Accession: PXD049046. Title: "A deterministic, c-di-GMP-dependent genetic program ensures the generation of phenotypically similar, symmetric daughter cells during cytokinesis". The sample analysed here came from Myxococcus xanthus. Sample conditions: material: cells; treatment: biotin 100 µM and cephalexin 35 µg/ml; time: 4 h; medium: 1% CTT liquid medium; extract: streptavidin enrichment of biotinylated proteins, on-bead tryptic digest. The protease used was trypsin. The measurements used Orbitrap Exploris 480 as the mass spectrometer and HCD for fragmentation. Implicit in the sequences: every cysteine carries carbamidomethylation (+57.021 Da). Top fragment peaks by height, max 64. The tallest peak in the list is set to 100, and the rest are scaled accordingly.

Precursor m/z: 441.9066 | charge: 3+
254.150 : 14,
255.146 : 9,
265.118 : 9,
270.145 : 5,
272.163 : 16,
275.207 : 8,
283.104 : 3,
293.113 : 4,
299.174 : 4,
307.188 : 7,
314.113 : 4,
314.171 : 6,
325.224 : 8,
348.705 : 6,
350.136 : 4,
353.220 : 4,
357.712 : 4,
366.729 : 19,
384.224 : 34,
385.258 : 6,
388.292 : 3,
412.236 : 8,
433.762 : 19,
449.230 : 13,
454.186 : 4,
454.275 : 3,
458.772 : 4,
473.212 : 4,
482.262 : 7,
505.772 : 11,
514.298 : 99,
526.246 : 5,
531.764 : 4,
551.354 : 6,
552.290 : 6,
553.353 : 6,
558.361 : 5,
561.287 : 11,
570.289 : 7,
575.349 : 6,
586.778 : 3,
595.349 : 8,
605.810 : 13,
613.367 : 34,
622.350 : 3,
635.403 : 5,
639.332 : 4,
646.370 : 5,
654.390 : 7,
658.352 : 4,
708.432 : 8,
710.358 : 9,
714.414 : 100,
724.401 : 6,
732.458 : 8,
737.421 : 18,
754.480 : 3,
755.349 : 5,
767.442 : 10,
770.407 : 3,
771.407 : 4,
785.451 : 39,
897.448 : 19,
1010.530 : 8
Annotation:
275.207,y2
314.171,b3
388.292,y3
449.230,y7++
505.772,y8++
551.354,y4
561.287,y9-H2O++
570.289,y9++
605.810,y10++
737.421,y6
897.448,y7
1010.530,y8
Peptide call: LAELCGEYLKK
Confidence in the match: very likely
Elemental formula: C59H98N14O18S
Calculated monoisotopic mass: 1322.6904 Da
Explained intensity: 17%
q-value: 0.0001
Order not fixed by the main ion series: G6-E7